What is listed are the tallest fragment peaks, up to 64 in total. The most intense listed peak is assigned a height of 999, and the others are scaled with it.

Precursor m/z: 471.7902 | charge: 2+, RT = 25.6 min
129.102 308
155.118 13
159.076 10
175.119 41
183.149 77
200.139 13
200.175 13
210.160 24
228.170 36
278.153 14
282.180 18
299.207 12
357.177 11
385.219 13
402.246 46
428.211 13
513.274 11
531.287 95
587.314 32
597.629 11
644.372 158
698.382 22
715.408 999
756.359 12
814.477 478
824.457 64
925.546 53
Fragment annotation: 175.119 (y1), 200.175 (a2), 210.160 (b2-H2O), 228.170 (b2), 282.180 (b3-NH3), 299.207 (b3), 357.177 (IEN internal), 385.219 (y3-NH3), 402.246 (y3), 428.211 (AIEN internal), 513.274 (y4-H2O), 531.287 (y4), 644.372 (y5), 698.382 (y6-NH3), 715.408 (y6), 814.477 (y7)
Sequence: KVAIENLR
Confidence: high
Modified residues: none
Formula: C41H75N13O12
Monoisotopic mass: 941.5658 Da
Precursor mass error: +0.0 ppm
Intensity explained: 77%
Backbone bonds with an ion: 6 of 7
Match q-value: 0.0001
Protein: ATP-dependent 6-phosphofructokinase (pfkA, P65694)
Protein's organism: Staphylococcus aureus

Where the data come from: Material from Staphylococcus aureus was analysed. The study asks how host-mediated stress (acidic pH, neutrophils, murine abscesses) and antibiotic treatment promote antibiotic-tolerant persisters in Staphylococcus aureus. Proteomics of insoluble protein fractions was used to link protein aggregation with dormancy and regrowth. The sample: extract: insoluble protein fraction, trypsin digest. Digestion protease: trypsin. Instrument for these spectra: Q Exactive.